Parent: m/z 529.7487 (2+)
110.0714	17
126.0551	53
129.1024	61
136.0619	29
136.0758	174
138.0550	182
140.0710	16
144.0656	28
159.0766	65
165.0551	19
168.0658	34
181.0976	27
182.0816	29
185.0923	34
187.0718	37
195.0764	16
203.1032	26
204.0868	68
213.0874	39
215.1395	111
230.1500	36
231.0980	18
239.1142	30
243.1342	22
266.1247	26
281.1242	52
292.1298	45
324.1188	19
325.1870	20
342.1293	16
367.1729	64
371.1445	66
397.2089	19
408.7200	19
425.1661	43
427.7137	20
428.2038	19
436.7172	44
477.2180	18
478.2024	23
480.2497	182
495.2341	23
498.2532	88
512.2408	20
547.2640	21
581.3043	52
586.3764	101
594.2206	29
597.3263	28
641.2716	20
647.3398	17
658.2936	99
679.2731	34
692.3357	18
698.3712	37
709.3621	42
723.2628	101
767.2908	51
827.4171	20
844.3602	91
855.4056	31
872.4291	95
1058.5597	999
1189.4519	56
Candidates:
1. GEYQTHQPV	very high, 99%
Precursor error: -0.0 ppm | Explained intensity: 23% | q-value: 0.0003 | Protein's organism: Homo sapiens | Neutral mass: 1057.483 Da
Fragment matches: 215.1395 y2 | 581.3043 y5 | 709.3621 y6 | 872.4291 y7 | 436.7172 y7++ | 187.0718 b2 | 844.3602 b7 | 325.1870 y3-H2O | 692.3357 y6-NH3 | 855.4056 y7-NH3 | 427.7137 y7-H2O++ | 428.2038 y7-NH3++ | 159.0766 a2 | 367.1729 internal-QTH | 495.2341 internal-QTHQ | 110.0714 imm H | 136.0758 imm Y

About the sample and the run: This sample is of Homo sapiens origin. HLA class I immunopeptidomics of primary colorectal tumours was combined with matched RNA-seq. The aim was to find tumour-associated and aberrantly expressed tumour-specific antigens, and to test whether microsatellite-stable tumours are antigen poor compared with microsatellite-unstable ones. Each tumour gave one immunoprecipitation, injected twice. Experimental condition: material: primary tumor tissue (large intestine); clinical group: mucinous adenocarcinoma; extract: HLA class I peptides (W6/32 immunoprecipitation). Was there a digestion step? No, the peptides were measured without protease treatment. The peptides were measured on Orbitrap Ascend.